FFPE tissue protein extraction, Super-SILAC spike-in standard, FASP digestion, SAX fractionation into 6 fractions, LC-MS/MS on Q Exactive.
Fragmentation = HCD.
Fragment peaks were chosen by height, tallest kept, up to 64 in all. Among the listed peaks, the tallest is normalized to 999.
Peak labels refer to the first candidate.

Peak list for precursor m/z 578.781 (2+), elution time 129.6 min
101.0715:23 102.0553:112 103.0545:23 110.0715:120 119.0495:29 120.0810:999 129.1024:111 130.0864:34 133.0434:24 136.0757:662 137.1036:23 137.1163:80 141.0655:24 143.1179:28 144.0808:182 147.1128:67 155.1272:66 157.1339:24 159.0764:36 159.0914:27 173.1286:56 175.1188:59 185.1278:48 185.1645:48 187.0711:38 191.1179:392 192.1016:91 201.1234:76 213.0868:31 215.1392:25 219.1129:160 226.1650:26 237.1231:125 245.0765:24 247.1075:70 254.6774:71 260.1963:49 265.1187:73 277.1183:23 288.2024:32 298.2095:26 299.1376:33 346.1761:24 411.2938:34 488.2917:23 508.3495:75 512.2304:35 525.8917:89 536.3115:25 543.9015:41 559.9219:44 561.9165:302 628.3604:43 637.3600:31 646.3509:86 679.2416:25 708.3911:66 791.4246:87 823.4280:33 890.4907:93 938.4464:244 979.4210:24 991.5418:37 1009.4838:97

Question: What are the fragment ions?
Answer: 147.1128: y1 | 260.1963: y2 | 536.3115: y4 | 637.3600: y5 | 708.3911: y6 | 823.4280: y7 | 938.4464: y8 | 1009.4838: y9 | 219.1129: b2 | 129.1024: y1-H2O | 130.0864: y1-NH3 | 191.1179: a2 | 102.0553: E immonium | 120.0810: F immonium

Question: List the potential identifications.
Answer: FAN(deam)DATFEIK (high, 99%)

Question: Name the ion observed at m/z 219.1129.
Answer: Assignment for m/z 219.1129: b2, i.e. the first 2 residues (FA), charge 1+.

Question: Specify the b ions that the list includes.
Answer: b2.